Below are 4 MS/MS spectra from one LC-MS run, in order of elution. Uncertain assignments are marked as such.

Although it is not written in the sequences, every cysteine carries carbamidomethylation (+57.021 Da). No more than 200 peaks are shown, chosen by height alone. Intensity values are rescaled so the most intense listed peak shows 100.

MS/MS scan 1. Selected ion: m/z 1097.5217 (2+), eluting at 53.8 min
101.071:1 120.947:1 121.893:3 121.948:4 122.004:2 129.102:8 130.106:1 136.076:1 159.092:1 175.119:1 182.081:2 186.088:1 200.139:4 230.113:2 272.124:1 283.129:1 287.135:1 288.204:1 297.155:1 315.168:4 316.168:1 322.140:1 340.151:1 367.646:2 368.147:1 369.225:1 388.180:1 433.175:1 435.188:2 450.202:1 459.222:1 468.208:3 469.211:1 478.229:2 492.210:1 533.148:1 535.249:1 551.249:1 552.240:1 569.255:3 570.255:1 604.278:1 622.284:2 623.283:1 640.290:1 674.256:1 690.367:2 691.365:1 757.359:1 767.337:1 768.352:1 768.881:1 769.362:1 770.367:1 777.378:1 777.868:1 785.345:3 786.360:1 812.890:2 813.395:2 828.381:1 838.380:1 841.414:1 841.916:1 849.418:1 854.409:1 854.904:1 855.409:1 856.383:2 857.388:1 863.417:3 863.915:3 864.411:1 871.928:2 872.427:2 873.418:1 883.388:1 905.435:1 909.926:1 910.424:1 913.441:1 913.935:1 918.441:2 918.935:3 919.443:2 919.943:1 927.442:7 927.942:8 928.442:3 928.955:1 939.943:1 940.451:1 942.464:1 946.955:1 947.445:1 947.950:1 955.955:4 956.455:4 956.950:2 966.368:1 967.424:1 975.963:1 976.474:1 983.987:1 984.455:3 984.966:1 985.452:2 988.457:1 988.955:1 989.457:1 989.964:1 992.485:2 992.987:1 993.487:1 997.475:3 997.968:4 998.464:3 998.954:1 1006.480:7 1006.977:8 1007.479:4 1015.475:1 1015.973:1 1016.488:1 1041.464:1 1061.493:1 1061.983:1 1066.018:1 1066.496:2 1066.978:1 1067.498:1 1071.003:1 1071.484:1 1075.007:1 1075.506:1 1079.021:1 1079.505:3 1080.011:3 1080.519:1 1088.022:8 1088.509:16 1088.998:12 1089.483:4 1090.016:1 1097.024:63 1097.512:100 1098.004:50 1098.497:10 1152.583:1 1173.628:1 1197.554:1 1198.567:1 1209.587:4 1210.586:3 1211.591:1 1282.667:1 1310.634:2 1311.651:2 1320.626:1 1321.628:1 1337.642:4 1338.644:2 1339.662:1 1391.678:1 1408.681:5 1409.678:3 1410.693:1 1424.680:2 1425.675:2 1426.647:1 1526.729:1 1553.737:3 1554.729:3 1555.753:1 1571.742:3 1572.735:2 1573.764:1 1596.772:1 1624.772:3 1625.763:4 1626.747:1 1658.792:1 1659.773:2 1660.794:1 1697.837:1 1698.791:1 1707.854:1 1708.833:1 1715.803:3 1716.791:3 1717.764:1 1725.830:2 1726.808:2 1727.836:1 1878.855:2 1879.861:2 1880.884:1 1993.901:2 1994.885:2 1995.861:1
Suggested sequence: AKDYGSYAQGRINEATQGTY via the M+1 peak
Estimated probability: 99%
Molecular formula: C94H141N27O34
Bonds covered: 19 of 19
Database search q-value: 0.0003
Annotated peaks:
immonium Q	101.071
immonium Y	136.076
y1	182.081
int. QG	186.088
b2	200.139
int. TQ	230.113
y2	283.129
int. TQG	287.135
b3-18	297.155
b3	315.168
b3 isotope	316.168
y3-18	322.140
y3	340.151
int. TQGT	388.180
y4-18	450.202
y4	468.208
y4 isotope	469.211
b4	478.229
b5	535.249
y5-18	551.249
y5	569.255
y5 isotope	570.255
b6-18	604.278
b6	622.284
b6 isotope	623.283
y6	640.290
b7-18	767.337
b14^2+	777.378
y14-17^2+	777.868
b7	785.345
b15^2+	812.890
b15^2+ isotope	813.395
b8-18	838.380
b16-18^2+	854.409
b16-18^2+ isotope	854.904
b16-18^2+ 2nd isotope	855.409
b8	856.383
b8 isotope	857.388
b16^2+	863.417
b16^2+ isotope	863.915
b16^2+ 2nd isotope	864.411
y8	883.388
b17-18^2+	918.441
b17-17^2+	918.935
b17-17^2+ isotope	919.443
b17-17^2+ 2nd isotope	919.943
b17^2+	927.442
b17^2+ isotope	927.942
b17^2+ 2nd isotope	928.442
y17^2+	939.943
y17^2+ isotope	940.451
b18-18^2+	946.955
b18-17^2+	947.445
b18-17^2+ isotope	947.950
b18^2+	955.955
b18^2+ isotope	956.455
b18^2+ 2nd isotope	956.950
b9-17	967.424
b9	984.455
b9 isotope	985.452
b19-18^2+	997.475
b19-17^2+	997.968
b19-17^2+ isotope	998.464
b19^2+	1006.480
b19^2+ isotope	1006.977
b19^2+ 2nd isotope	1007.479
b10	1041.464
y19^2+	1061.493
precursor-18^2+	1088.022
precursor-17^2+	1088.509
b11	1197.554
b11 isotope	1198.567
y11	1209.587
y11 isotope	1210.586
y11 2nd isotope	1211.591
b12	1310.634
y12-17	1320.626
y12-17 isotope	1321.628
y12	1337.642
y12 isotope	1338.644
y13	1408.681
y13 isotope	1409.678
y13 2nd isotope	1410.693
b13	1424.680
b13 isotope	1425.675
b14	1553.737
b14 isotope	1554.729
y14	1571.742
y14 isotope	1572.735
a15	1596.772
b15	1624.772
b15 isotope	1625.763
y15	1658.792
y16-17	1698.791
y16	1715.803
b16	1725.830
y17	1878.855
y17 isotope	1879.861
y18	1993.901

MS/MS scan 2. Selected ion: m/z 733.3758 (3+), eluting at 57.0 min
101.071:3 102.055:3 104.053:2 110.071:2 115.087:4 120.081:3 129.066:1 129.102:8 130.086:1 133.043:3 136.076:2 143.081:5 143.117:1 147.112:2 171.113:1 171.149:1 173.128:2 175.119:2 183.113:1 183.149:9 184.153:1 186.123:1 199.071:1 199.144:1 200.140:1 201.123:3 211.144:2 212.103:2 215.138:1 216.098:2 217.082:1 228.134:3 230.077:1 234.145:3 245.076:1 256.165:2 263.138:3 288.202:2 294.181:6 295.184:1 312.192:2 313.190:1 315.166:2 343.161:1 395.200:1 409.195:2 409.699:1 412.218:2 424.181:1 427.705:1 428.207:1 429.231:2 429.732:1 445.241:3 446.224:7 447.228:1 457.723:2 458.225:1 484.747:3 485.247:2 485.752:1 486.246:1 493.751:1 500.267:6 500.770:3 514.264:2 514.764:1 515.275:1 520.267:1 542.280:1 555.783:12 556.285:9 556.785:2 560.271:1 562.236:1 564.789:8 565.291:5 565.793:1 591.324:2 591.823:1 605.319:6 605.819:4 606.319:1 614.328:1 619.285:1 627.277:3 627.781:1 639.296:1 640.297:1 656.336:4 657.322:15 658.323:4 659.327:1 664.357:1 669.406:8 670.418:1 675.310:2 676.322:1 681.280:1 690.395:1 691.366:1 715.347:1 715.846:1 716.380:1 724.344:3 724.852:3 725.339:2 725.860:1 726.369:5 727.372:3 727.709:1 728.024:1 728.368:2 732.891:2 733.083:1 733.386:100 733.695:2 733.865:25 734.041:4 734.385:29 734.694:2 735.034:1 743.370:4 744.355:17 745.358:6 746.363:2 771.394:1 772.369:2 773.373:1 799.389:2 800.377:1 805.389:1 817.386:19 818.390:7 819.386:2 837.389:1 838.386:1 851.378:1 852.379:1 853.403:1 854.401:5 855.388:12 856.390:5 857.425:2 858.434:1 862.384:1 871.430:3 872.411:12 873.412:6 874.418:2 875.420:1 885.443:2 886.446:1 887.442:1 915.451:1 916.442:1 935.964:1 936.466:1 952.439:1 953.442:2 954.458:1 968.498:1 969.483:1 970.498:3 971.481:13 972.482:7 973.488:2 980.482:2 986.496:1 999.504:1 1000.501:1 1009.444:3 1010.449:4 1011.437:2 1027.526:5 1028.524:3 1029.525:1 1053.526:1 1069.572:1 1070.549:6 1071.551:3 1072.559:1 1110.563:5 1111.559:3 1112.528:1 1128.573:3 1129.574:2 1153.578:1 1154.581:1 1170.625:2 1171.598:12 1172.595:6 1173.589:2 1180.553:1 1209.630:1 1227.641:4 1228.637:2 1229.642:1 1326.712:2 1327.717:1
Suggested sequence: AALGKDTCPITVVQSPNPN(deam)SK
Estimated probability: 70%
Alternative assignments: AALGKDTCPITVVQSPN(deam)PNSK (prob. 30%)
The fragments leave the site open.
Annotated peaks, taking the likeliest candidate:
immonium Q	101.071
a2	115.087
y1-18	129.102
y1-17	130.086
immonium C(cam)	133.043
b2	143.081
int. LG-28	143.117
y1	147.112
int. LG	171.113
int. VV-28	171.149
int. TV-28	173.128
int. TV-18	183.113
int. PI-28	183.149
int. PI-28 isotope	184.153
int. GK	186.123
int. DT-18	199.071
int. VV	199.144
int. VQ-28	200.140
int. TV	201.123
int. PI	211.144
int. PN	212.103
int. IT	215.138
int. QS	216.098
int. DT	217.082
int. VQ	228.134
y2	234.145
b3	256.165
int. PIT-18	294.181
int. PIT-18 isotope	295.184
int. PIT	312.192
b4	313.190
int. VQS	315.166
b8^2+	409.195
b8^2+ isotope	409.699
int. VQSP	412.218
int. PNPN(deam)	424.181
y8-18^2+	427.705
y8-18^2+ isotope	428.207
y4	446.224
y4 isotope	447.228
b9^2+	457.723
b9^2+ isotope	458.225
b10^2+	514.264
b10^2+ isotope	514.764
b11-18^2+	555.783
b11-18^2+ isotope	556.285
b11-18^2+ 2nd isotope	556.785
y5	560.271
b11^2+	564.789
b11^2+ isotope	565.291
b11^2+ 2nd isotope	565.793
b12-18^2+	605.319
b12-18^2+ isotope	605.819
b12-18^2+ 2nd isotope	606.319
b12^2+	614.328
y6	657.322
y6 isotope	658.323
y6 2nd isotope	659.327
y13^2+	691.366
y7	744.355
y7 isotope	745.358
y7 2nd isotope	746.363
b8	817.386
b8 isotope	818.390
b8 2nd isotope	819.386
y8-18	854.401
y8-17	855.388
y8-17 isotope	856.390
y8	872.411
y8 isotope	873.412
y8 2nd isotope	874.418
y8 3rd isotope	875.420
y9-17	954.458
y9	971.481
y9 isotope	972.482
y9 2nd isotope	973.488
b10	1027.526
b10 isotope	1028.524
b10 2nd isotope	1029.525
y10-17	1053.526
y10	1070.549
y10 isotope	1071.551
y10 2nd isotope	1072.559
b11-18	1110.563
b11-18 isotope	1111.559
b11	1128.573
b11 isotope	1129.574
y11-18	1153.578
y11-18 isotope	1154.581
y11	1171.598
y11 isotope	1172.595
y11 2nd isotope	1173.589
b12-18	1209.630
b12	1227.641
b12 isotope	1228.637
b12 2nd isotope	1229.642
b13	1326.712
b13 isotope	1327.717

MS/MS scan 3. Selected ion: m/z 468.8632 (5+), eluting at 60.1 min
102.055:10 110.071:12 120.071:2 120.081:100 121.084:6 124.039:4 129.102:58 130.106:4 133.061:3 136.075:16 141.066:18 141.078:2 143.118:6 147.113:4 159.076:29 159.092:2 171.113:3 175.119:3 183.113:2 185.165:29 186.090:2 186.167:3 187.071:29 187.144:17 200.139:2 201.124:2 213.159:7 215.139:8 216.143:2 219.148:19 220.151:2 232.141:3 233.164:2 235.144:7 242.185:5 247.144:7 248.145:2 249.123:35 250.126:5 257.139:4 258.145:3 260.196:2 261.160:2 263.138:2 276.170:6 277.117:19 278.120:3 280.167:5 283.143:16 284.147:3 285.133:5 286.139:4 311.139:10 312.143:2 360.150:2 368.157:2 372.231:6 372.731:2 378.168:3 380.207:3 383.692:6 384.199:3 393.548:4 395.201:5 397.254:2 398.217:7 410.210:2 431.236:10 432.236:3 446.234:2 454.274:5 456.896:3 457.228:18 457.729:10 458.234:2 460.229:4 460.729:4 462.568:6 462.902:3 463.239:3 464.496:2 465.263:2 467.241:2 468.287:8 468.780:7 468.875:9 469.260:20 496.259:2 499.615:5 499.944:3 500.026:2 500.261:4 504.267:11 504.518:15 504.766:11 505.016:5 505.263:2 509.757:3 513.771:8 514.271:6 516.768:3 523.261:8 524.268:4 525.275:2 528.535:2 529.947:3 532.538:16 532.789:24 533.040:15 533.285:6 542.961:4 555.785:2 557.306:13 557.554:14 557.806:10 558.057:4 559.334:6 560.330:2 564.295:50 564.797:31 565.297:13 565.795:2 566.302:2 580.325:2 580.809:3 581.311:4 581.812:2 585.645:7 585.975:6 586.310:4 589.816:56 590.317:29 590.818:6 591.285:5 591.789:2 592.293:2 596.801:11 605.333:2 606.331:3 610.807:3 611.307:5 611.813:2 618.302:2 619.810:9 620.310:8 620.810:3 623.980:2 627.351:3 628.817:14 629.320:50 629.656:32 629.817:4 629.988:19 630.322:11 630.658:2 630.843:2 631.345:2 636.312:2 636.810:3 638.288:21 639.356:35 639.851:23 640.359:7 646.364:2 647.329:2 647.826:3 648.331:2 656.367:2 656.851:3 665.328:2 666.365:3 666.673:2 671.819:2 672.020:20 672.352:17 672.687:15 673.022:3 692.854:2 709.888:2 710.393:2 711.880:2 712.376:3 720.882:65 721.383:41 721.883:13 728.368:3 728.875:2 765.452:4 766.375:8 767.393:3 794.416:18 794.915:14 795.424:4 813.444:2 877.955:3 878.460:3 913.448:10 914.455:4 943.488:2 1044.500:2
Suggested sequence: LVIKMEESRPGAVADALKAANR via the M+1 peak
Estimated probability: 45%
Alternative assignments: none of these (prob. 55%)
Annotated peaks:
immonium E	102.055
y1	175.119
a2	185.165
a2 isotope	186.167
b2	213.159
y5^2+	280.167
y7^2+	372.231
y7^2+ isotope	372.731
y4	431.236
y4 isotope	432.236
y9^2+	465.263
y15^3+	499.615
y5	559.334
y17^3+	585.645
y17^3+ isotope	585.975
y17^3+ 2nd isotope	586.310
y13^2+	627.351
y18^3+	629.320
y18^3+ isotope	629.656
y18^3+ 2nd isotope	629.988
y18^3+ 3rd isotope	630.322
b12^2+	656.367
y19^3+	672.020
y19^3+ isotope	672.352
y19^3+ 2nd isotope	672.687
y19^3+ 3rd isotope	673.022
y16^2+	813.444
y17^2+	877.955
y17^2+ isotope	878.460
y18^2+	943.488

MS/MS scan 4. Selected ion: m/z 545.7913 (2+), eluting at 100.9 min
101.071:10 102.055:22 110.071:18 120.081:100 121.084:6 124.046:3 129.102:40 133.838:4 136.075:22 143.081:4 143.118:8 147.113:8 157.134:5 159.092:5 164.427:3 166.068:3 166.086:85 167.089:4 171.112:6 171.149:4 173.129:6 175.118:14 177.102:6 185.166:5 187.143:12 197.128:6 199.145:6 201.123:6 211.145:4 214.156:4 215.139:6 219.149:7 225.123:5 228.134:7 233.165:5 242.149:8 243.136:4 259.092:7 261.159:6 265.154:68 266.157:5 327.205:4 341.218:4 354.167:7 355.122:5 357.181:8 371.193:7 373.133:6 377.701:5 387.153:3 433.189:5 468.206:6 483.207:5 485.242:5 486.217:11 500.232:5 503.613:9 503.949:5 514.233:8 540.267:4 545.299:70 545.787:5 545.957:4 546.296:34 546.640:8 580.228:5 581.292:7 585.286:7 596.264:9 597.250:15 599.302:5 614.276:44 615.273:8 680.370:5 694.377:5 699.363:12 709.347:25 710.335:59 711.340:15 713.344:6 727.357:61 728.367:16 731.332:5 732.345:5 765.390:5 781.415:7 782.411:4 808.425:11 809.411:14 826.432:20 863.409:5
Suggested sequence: QLEENLVVF
Estimated probability: 99%
Molecular formula: C50H79N11O16
Bonds covered: 7 of 8
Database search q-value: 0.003
Peptide ends: one end was not made by the enzyme
Annotated peaks:
a1	101.071
immonium E	102.055
immonium F	120.081
immonium F isotope	121.084
y1	166.086
y1 isotope	167.089
int. VV-28	171.149
int. VV	199.145
a2	214.156
b2-17	225.123
int. NL	228.134
b2	242.149
int. EE	259.092
y2	265.154
y2 isotope	266.157
int. NLV	327.205
b3-17	354.167
int. EEN-18	355.122
b3	371.193
int. EEN	373.133
b4-17	483.207
int. LEEN	486.217
b4	500.232
b5-18	596.264
b5-17	597.250
b5	614.276
a6	699.363
b6-18	709.347
b6-17	710.335
b6-17 isotope	711.340
b6	727.357
b6 isotope	728.367
b7-18	808.425
b7-17	809.411
b7	826.432

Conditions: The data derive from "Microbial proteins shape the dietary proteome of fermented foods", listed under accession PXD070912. Metaproteomic survey of 17 fermented foods, each analysed in triplicate, to measure how much microbial protein contributes to the food proteome. This subset holds three tempeh runs. Sample conditions: material: tempeh; extract: SDS lysate, S-Trap tryptic peptides. Protease used: trypsin. Fragment spectra were generated by HCD and measured on Orbitrap Exploris 480.